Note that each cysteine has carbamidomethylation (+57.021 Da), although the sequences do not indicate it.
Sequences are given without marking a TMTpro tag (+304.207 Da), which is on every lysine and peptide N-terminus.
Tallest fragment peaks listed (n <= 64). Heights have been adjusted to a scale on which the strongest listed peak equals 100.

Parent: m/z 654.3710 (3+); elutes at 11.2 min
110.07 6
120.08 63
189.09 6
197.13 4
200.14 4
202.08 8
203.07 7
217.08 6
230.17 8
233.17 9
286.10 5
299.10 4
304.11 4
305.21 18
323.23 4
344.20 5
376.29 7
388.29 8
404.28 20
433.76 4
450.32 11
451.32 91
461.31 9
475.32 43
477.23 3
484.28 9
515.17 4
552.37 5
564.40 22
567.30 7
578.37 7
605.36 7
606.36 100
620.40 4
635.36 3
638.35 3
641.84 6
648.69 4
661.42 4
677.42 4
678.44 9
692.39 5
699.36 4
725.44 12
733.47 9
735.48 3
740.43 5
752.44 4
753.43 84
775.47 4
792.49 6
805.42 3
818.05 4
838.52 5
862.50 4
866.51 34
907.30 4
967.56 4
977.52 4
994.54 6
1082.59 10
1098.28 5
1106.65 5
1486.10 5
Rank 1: VAMFLTDSNNIK - 0.99
PTMs: only the fixed ones | Explained intensity: 77% | Protein: Lysine--tRNA ligase (KARS1, Q15046) | Position in protein: 554-565 | Protein's organism: Homo sapiens | Neutral mass: 1960.091 Da | Order not fixed by the main ion series: none
Ions assigned: 606.36 = b3, 451.32 = y1, 753.43 = b4, 120.08 = Imm-F, 475.32 = b2, 866.51 = b5, 564.40 = y2, 404.28 = b1, 305.21 = cleaved tag, 725.44 = a4, 1082.59 = b7, 678.44 = y3, 202.08 = int SN, 376.29 = a1, 203.07 = int DS, 578.37 = a3, 189.09 = int TD-CO, 994.54 = y6, 792.49 = y4, 217.08 = int TD, 286.10 = int TDS-H2O, 838.52 = a5, 977.52 = y6-NH3, 775.47 = y4-NH3, 967.56 = b6, 862.50 = y5-NH3, 304.11 = int TDS, 661.42 = y3-NH3, 648.69 = prec-NH3+++, 477.23 = int FLTD

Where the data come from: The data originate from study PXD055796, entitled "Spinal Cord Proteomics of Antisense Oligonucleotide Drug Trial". Biological source: Homo sapiens. Sample details: run type: fraction series; material: spinal cord tissue; extract: high-pH reversed-phase peptide fraction; fraction: 24. enzyme=trypsin. Setup: Orbitrap Astral, HCD.